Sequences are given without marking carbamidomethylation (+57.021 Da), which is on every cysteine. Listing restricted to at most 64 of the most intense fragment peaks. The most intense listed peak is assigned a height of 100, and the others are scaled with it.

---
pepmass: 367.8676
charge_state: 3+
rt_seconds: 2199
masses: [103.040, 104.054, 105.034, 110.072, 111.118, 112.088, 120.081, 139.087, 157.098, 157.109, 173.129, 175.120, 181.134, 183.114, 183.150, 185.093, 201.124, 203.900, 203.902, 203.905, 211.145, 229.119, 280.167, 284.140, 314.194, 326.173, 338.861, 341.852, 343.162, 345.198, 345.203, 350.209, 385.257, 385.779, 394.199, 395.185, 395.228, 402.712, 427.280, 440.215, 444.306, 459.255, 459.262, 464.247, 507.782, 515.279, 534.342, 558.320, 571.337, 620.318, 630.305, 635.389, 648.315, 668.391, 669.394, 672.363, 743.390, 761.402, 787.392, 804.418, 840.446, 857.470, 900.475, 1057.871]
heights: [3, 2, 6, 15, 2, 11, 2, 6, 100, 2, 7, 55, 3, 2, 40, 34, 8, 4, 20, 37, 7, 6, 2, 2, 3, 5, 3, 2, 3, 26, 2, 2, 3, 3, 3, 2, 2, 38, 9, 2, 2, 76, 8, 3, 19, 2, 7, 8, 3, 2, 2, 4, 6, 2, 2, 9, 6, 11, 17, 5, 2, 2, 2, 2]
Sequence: SPLDNMIRR (0.99)
Elemental formula: C45H80N16O14S
Mass error: +4.4 ppm
Intensity explained: 72%
Backbone bonds with an ion: 6 of 8
Precursor neutral mass: 1100.581 Da
Identified fragments: 104.054 Imm-M, 112.088 Imm-R-NH3, 157.098 a2, 157.109 y1-H2O, 175.120 y1, 183.150 PL-CO internal, 185.093 b2, 201.124 LD-CO internal, 211.145 PL internal, 229.119 LD internal, 280.167 b3-H2O, 314.194 y2-NH3, 326.173 PLD internal, 343.162 LDN internal, 345.198 y5^2, 394.199 y6-NH3^2, 402.712 y6^2, 427.280 y3-NH3, 440.215 PLDN internal, 444.306 y3, 459.255 y7^2, 507.782 y8^2, 515.279 NMIR internal, 558.320 y4-NH3, 672.363 y5-NH3, 787.392 y6-NH3, 804.418 y6, 900.475 y7-NH3

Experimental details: Sampled organism(s): Homo sapiens. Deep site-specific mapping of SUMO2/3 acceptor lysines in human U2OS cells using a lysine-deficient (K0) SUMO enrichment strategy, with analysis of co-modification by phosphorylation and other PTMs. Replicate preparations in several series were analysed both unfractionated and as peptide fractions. The sample: strain: U2OS; material: cells; method: Q Exactive HF; fraction: F3. The proteins had been digested by trypsin. Tandem mass spectra were obtained by HCD.